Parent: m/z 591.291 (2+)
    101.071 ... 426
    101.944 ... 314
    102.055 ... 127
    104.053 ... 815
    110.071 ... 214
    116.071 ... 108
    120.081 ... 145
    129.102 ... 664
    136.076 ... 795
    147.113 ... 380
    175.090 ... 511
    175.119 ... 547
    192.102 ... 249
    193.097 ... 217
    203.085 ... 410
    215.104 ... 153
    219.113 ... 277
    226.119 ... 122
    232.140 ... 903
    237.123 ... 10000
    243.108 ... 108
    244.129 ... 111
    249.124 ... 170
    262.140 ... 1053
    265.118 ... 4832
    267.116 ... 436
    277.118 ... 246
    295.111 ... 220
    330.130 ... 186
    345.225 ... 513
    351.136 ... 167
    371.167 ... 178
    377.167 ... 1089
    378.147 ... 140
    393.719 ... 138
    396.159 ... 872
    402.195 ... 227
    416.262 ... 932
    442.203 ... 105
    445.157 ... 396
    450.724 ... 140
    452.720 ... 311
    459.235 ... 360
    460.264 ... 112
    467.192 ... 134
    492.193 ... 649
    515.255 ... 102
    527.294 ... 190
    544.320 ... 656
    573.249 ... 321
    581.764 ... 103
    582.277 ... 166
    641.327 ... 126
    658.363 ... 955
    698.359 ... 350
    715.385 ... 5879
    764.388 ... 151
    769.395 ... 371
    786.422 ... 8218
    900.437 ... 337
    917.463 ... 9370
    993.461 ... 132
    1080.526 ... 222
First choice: TYMAGNQALGR (confidence 0.99)
Elemental formula: C49H80N16O16S
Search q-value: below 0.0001
Protein's organism: Akkermansia muciniphila
Precursor neutral mass: 1180.567 Da
Stretches of unproven order: none
Peak identities:
101.071  imm(Q)
104.053  imm(M)
136.076  imm(Y)
175.090  internal MA-28
175.119  y1
203.085  internal MA
232.140  y2
237.123  a2
243.108  internal NQ
265.118  b2
267.116  internal YM-28
295.111  internal YM
345.225  y3
371.167  internal AGNQ
378.147  b3-18
396.159  b3
416.262  y4
450.724  y9-17^2+
459.235  y9^2+
467.192  b4
527.294  y5-17
544.320  y5
658.363  y6
698.359  y7-17
715.385  y7
769.395  y8-17
786.422  y8
900.437  y9-17
917.463  y9
1080.526  y10

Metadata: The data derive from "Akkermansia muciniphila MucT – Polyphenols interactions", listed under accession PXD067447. The specimen is from Akkermansia muciniphila ATCC BAA-835. Cell pellets lysed by sonication in Tris buffer, proteins reduced, alkylated and trypsin digested; peptides analysed by nanoLC-MS/MS on an nLC1000 with an Orbitrap Exploris 480. Sample details: strain: MucT (ATCC BAA-835); material: cells; medium: basal medium; treatment: vehicle control; time: 21 h. The sample was digested using trypsin. Fragment spectra were generated by HCD and measured on Orbitrap Exploris 480.